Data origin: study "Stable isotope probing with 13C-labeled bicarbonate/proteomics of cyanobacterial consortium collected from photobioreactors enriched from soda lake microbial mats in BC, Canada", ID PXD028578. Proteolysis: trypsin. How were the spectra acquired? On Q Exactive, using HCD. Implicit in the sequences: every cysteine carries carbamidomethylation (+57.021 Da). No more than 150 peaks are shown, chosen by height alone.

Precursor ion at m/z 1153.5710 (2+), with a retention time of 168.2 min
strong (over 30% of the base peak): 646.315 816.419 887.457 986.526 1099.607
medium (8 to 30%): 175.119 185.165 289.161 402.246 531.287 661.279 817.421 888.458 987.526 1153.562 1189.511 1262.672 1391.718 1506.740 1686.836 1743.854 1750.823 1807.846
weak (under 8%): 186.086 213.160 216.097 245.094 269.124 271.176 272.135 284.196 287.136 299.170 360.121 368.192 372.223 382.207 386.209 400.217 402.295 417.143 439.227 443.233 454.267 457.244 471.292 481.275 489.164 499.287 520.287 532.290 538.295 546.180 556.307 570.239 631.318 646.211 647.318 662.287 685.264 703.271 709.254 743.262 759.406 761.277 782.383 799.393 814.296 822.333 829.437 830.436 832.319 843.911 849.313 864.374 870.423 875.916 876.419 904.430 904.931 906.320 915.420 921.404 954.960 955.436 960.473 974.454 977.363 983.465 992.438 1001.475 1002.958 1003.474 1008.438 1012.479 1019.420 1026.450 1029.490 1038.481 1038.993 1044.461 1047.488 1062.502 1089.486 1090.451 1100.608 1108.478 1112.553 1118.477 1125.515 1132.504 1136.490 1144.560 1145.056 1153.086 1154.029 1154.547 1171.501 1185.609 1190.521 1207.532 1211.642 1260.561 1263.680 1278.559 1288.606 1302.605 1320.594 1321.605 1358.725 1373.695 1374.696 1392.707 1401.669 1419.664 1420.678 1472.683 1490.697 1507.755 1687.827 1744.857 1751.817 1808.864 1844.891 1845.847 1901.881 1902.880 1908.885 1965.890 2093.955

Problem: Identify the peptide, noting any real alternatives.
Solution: LVAGGTGPM[Oxidation]DEYLVAGIDEINR, probability 99%

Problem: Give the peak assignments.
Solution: y1 = 175.119 | a2 = 185.165 | int(AGG) = 186.086 | b2 = 213.160 | int(GGT) = 216.097 | int(PM[Oxidation]) = 245.094 | y2-NH3 = 272.135 | b3 = 284.196 | int(AGGT) = 287.136 | y2 = 289.161 | int(PM[Oxidation]D) = 360.121 | y3 = 402.246 | int(GPM[Oxidation]D) = 417.143 | a6 = 471.292 | b6-H2O = 481.275 | int(PM[Oxidation]DE) = 489.164 | b6 = 499.287 | y4 = 531.287 | y4 13C = 532.290 | b7-H2O = 538.295 | b7 = 556.307 | y5 = 646.315 | y5 13C = 647.318 | y6 = 759.406 | b9-H2O = 782.383 | y7-NH3 = 799.393 | y7 = 816.419 | y7 13C = 817.421 | y8-NH3 = 870.423 | y15 2+ = 875.916 | y15 2+ 13C = 876.419 | y8 = 887.457 | y8 13C = 888.458 | y16 2+ = 904.430 | y16 2+ 13C = 904.931 | b10 = 915.420 | y17 2+ = 954.960 | y18-H2O 2+ = 974.454 | y18 2+ = 983.465 | y9 = 986.526 | y9 13C = 987.526 | y19-H2O 2+ = 1002.958 | b11-H2O = 1026.450 | y20-H2O 2+ = 1038.481 | b11 = 1044.461 | y20 2+ = 1047.488 | y10 = 1099.607 | y10 13C = 1100.608 | parent-H2O 2+ = 1144.560 | parent-H2O 2+ 13C = 1145.056 | parent 2+ = 1153.562 | b12-H2O = 1189.511 | b12-H2O 13C = 1190.521 | b12 = 1207.532 | y11 = 1262.672 | y11 13C = 1263.680 | b13-H2O = 1302.605 | b13 = 1320.594 | b13 13C = 1321.605 | y12-H2O = 1373.695 | y12-NH3 = 1374.696 | y12 = 1391.718 | b14-H2O = 1401.669 | b14 = 1419.664 | b14 13C = 1420.678 | b15 = 1490.697 | y13 = 1506.740 | y13 13C = 1507.755 | y15-CH4SO = 1686.836 | y15-CH4SO 13C = 1687.827 | y16-CH4SO = 1743.854 | y16-CH4SO 13C = 1744.857 | y15 = 1750.823 | y15 13C = 1751.817 | y16 = 1807.846 | y16 13C = 1808.864 | y17-CH4SO = 1844.891 | y17 = 1908.885 | y20 = 2093.955

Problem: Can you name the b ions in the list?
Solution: b2, b3, b6, b7, b10, b11, b12, b13, b14 and b15.

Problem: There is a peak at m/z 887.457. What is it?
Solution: The annotation at m/z 887.457 is y8, which stands for the last 8 residues (AGIDEINR), charge 1+.

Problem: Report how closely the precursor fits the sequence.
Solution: Theoretical m/z = 1153.5703, thus error = +0.6 ppm.

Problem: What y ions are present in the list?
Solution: y1, y2, y3, y4, y5, y6, y7, y8, y9, y10, y11, y12, y13, y15, y16, y17, y18 and y20.